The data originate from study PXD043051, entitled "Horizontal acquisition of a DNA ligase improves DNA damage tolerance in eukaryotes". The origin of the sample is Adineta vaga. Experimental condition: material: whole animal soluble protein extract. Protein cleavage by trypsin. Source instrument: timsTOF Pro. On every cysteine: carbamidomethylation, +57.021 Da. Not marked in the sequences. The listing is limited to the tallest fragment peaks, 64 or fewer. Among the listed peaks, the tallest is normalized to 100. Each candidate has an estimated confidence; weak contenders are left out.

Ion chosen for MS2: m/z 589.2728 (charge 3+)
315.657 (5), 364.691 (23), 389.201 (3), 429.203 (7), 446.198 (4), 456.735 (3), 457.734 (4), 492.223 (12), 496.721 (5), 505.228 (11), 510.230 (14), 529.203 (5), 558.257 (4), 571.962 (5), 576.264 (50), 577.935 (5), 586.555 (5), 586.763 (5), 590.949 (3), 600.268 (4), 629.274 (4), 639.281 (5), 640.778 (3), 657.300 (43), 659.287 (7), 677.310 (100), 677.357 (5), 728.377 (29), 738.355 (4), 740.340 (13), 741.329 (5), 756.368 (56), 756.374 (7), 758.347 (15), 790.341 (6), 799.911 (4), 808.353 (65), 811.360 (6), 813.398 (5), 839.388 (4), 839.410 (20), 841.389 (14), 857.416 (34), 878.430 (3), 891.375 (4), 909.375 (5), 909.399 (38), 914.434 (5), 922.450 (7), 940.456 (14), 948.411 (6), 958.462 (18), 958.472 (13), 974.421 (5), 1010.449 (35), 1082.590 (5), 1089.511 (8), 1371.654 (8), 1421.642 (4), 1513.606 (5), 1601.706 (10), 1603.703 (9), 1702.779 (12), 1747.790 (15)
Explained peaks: 446.198 -> y8-18(2+); 492.223 -> b4-18; 496.721 -> y9-18(2+); 505.228 -> y4; 510.230 -> b4; 529.203 -> internal-HEDF; 558.257 -> y5-18; 576.264 -> y5; 639.281 -> b5-18; 657.300 -> b5; 677.310 -> y6; 728.377 -> a6; 738.355 -> b6-18; 756.368 -> b6; 790.341 -> y7-18; 808.353 -> y7; 839.410 -> b7-18; 857.416 -> b7; 909.399 -> y8; 940.456 -> b8-18; 958.462 -> b8; 1010.449 -> y9; 1089.511 -> b9; 1601.706 -> b14-18
Plausible peptides:
1) KHEDFVTTMTANEDK (prob. 98%)
Mods: none
Elemental formula: C74H116N20O28S
Calculated mass: 1764.7989 Da
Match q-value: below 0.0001
Measured neutral mass: 1764.797 Da